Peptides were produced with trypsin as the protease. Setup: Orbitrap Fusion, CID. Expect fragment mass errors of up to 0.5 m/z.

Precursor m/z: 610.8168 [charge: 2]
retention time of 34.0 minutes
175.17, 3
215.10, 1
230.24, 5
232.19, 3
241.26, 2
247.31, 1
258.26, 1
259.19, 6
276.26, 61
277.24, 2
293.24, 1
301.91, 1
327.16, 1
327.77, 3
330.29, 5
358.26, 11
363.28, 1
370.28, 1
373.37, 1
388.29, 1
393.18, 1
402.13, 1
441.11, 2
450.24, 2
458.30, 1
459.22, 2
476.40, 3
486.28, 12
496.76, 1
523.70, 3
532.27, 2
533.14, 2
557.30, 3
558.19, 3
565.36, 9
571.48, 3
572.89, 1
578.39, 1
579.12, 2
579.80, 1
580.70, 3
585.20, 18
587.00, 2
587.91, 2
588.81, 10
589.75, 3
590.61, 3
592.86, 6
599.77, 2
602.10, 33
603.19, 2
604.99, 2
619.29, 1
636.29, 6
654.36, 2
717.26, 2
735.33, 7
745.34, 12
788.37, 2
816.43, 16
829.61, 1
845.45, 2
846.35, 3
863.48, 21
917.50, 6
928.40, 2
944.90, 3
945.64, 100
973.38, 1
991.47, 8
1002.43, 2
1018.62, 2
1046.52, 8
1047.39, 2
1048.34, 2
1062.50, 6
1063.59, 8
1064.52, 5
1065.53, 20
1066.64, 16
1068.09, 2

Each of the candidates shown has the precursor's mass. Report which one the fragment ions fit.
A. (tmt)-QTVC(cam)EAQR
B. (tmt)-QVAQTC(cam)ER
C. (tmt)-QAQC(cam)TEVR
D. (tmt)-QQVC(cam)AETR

It's D: (tmt)-QQVC(cam)AETR.

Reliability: 99%
Identified fragments: y1 = 175.17 | y2-NH3 = 259.19 | y2 = 276.26 | a1 = 330.29 | b1 = 358.26 | y4 = 476.40 | b2 = 486.28 | a3 = 557.30 | b3 = 585.20 | prec-H2O++ = 602.10 | y5 = 636.29 | y6 = 735.33 | b4 = 745.34 | b5 = 816.43 | y7-NH3 = 846.35 | y7 = 863.48 | a6 = 917.50 | b6 = 945.64 | b7 = 1046.52 | b7 13C = 1047.39